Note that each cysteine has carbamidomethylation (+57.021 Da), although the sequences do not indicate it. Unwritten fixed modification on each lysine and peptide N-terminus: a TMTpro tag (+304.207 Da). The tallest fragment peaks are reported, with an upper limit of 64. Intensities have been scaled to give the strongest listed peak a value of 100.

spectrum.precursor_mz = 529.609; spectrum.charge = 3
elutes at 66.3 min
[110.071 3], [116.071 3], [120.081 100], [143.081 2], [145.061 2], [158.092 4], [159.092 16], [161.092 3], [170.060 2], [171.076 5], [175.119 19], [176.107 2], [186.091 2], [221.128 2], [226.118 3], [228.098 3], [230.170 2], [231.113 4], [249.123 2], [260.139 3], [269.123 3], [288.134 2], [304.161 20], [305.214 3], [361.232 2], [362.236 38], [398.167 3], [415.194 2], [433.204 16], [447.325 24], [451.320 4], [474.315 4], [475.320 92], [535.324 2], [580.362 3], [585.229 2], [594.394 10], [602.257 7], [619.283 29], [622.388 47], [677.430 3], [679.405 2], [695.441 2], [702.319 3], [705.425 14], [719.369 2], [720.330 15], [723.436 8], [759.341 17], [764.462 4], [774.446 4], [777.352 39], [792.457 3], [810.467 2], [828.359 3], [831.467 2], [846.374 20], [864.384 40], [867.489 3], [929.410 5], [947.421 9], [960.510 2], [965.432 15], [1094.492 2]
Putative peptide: GIFTSGTWEER
Match confidence: 99%
Calculated monoisotopic mass: 1585.8061 Da
Share of listed intensity explained: 88%
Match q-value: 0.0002
Organism: Rattus norvegicus
Observed mass: 1585.805 Da
Residues whose order the peaks leave open: none
Ions assigned: {"120.081": "imm F", "145.061": "int. SG", "158.092": "y1-NH3+", "159.092": "imm W", "175.119": "y1+", "221.128": "int. FT-CO", "231.113": "int. FT-H2O", "249.123": "int. FT", "260.139": "int. TW-CO", "288.134": "int. TW", "304.161": "y2+", "305.214": "cleaved tag", "362.236": "b1+", "415.194": "y3-H2O+", "433.204": "y3+", "447.325": "a2+", "475.320": "b2+", "594.394": "a3+", "602.257": "y4-NH3+", "619.283": "y4+", "622.388": "b3+", "695.441": "a4+", "702.319": "y5-H2O+", "705.425": "b4-H2O+", "720.330": "y5+", "723.436": "b4+", "759.341": "y6-H2O+", "777.352": "y6+", "792.457": "b5-H2O+", "810.467": "b5+", "846.374": "y7-H2O+", "864.384": "y7+", "867.489": "b6+", "947.421": "y8-H2O+", "965.432": "y8+", "1094.492": "y9-H2O+"}

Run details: The sample was sourced from Rattus norvegicus. Cleaved with trypsin. The peptides were measured on Q Exactive HF.